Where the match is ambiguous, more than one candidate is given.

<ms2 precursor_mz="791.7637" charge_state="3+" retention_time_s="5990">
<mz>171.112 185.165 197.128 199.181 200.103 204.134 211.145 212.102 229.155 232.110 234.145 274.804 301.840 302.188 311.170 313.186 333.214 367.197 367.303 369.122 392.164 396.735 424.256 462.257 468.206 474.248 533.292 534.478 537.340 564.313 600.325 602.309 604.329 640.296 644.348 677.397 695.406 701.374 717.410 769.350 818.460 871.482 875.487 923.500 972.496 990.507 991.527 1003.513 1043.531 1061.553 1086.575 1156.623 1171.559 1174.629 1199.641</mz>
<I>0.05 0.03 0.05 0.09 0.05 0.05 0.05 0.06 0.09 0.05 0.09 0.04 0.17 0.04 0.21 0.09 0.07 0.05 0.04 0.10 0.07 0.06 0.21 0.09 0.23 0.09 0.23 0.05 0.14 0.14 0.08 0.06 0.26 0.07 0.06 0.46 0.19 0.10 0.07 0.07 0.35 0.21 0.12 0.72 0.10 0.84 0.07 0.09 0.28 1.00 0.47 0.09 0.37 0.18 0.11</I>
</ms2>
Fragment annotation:
mz,ion
234.15,y2
333.21,y3
462.26,y4
533.29,y5
604.33,y6
717.41,y7
818.46,y8
875.49,y9
990.51,y10
1061.55,y11
1174.63,y12
212.10,b2
311.17,b3
424.26,b4
537.34,b5
695.41,b7
923.50,b9
1086.58,b10
1199.64,b11
972.50,y10-H2O
1043.53,y11-H2O
1156.62,y12-H2O
677.40,b7-H2O
197.13,int. PV
392.16,int. PMY
Best candidate: NPVIISAPMYLIAN[+0.9840]GTLAAEVSK
Reliability: near certain
Molecular formula: C107H177N25O33S
Monoisotopic mass: 2372.2661 Da
Error: +1.3 ppm
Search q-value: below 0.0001
Source protein: Nitronate monooxygenase domain-containing protein (SMACR_06122, A0A8S8ZWE9)
Position in protein: 30-52
Protein's organism: Sordaria macrospora
Measured neutral mass: 2372.269 Da
Stretches of unproven order: N1-P2, S6-A7, P8-M9, S22-K23

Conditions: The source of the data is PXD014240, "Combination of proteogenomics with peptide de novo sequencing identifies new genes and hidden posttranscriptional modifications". The sample was taken from Sordaria macrospora. Sample details: strain: R19027 (wild type); genotype: wild type; genome: PRJNA391581; material: mycelium; time: 7 days; medium: BMM liquid medium; method: trypsin digestion, pH 8. The digestion used trypsin.